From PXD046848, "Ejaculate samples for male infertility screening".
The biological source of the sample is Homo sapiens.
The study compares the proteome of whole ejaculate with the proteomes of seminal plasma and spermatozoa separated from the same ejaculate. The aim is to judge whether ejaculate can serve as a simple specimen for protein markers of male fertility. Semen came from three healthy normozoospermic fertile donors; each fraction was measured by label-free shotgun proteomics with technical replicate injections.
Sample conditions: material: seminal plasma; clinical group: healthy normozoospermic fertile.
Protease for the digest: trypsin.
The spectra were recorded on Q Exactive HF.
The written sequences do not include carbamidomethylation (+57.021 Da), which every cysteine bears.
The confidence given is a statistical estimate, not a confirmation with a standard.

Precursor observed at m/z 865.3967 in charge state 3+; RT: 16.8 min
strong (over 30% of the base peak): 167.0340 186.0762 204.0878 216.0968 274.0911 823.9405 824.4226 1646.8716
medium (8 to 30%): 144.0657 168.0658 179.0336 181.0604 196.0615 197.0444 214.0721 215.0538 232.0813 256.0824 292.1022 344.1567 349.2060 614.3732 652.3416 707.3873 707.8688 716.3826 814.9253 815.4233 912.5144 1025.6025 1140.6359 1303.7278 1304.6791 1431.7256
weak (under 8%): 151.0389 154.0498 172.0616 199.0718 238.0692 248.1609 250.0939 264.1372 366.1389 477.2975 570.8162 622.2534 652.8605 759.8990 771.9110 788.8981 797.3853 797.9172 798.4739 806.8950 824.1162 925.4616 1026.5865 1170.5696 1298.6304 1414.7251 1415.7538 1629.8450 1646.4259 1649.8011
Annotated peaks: y2 at 248.1609; y3 at 349.2060; y4 at 477.2975; y5 at 614.3732; y7 at 798.4739; y8 at 912.5144; y9 at 1025.6025; y10 at 1140.6359; y10 2+ at 570.8162; y11 2+ at 652.3416; y12 2+ at 716.3826; b2 at 216.0968; b3 at 344.1567; b5 at 622.2534; b10 at 1170.5696; b11 at 1298.6304; y12-NH3 at 1414.7251; y12-H2O 2+ at 707.3873; y12-NH3 2+ at 707.8688; y13-NH3 2+ at 771.9110; b2-NH3 at 199.0718; HexNAc fragment at 144.0657; HexNAc-2H2O at 168.0658; HexNAc-H2O at 186.0762; HexNAc at 204.0878; NeuAc-H2O at 274.0911; NeuAc at 292.1022; HexHexNAc at 366.1389; Y0 2+ at 823.9405; Y1 2+ at 925.4616; Y0 at 1646.8716
Best candidate: SQQYDLNALHKTTK with O-linked sugar of composition HexNAc1Hex1NeuAc2 (+947.323 Da); the site is not settled (fairly high)
Measured neutral mass: 2593.168 Da